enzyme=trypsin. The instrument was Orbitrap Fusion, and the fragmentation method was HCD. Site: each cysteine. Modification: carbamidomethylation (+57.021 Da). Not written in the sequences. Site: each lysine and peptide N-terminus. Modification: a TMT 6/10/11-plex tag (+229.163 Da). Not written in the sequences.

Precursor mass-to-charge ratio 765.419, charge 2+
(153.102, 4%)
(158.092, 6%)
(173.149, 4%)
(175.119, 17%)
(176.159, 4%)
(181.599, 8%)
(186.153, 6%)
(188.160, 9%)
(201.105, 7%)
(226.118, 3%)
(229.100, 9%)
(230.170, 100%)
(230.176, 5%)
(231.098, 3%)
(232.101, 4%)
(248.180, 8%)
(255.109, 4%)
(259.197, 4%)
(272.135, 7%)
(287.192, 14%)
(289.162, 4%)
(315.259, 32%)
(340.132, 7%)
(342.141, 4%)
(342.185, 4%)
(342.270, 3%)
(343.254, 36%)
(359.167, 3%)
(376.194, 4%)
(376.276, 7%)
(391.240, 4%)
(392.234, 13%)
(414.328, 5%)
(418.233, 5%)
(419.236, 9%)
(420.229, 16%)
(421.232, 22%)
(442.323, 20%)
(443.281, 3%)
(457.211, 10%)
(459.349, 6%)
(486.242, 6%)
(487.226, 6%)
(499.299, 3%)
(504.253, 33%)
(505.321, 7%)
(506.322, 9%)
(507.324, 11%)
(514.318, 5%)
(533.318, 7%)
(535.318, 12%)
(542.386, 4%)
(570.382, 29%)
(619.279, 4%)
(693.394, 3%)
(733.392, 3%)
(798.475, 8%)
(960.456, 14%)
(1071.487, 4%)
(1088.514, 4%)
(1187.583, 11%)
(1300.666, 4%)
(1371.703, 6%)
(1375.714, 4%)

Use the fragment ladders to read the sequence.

Precursor neutral mass is 1528.823 Da (m/z 765.419, charge state 2+).

Series: y; read from: C-terminus; start: water plus a proton (19.018):
y1 175.119: +156.101 = R
y2 289.162: +114.043 = N
y3 376.194: +87.032 = S
y4 504.253: +128.059 = Q
y5 619.279: +115.026 = D
y(n) 960.456: +341.177 = unidentified residues
y(n) 1088.514: +128.058 = Q
y(n) 1187.583: +99.069 = V
Last y ion to MH+: 342.25 = L/I with the terminal +229.16

b ladder, starting at 1.007 for a proton, read from the N-terminus:
b1 343.254: +342.247 = L/I with the terminal +229.16
b2 442.323: +99.069 = V
b3 570.382: +128.059 = Q
b5 798.475: +228.093 = possibly D + L/I, or E + V, or M + P, or N + N (order not shown)

From b 798.475, y 619.279 and the neutral mass: 113.08 = L/I

The steps fix LVQ[228.093 Da]LDQSNR, where a mass stands for residues that they leave open. I and L are not distinguished.

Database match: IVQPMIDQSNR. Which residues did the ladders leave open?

Gap 228.093 -> PM (228.093)
Peptide mass: 1528.823 Da (calculated).

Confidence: near certain, 99%
Fragment annotation: 158.092 [y(1)-NH3], 175.119 [y(1)], 201.105 [int PM-CO], 226.118 [int QP], 229.100 [int PM], 230.170 [cleaved tag], 272.135 [y(2)-NH3], 289.162 [y(2)], 315.259 [a(1)], 342.185 [int PMI], 343.254 [b(1)], 359.167 [y(3)-NH3], 376.194 [y(3)], 414.328 [a(2)], 442.323 [b(2)], 457.211 [int PMID], 486.242 [y(4)-H2O], 487.226 [y(4)-NH3], 504.253 [y(4)], 542.386 [a(3)], 570.382 [b(3)], 619.279 [y(5)], 798.475 [b(5)], 960.456 [y(8)], 1071.487 [y(9)-NH3], 1088.514 [y(9)], 1187.583 [y(10)]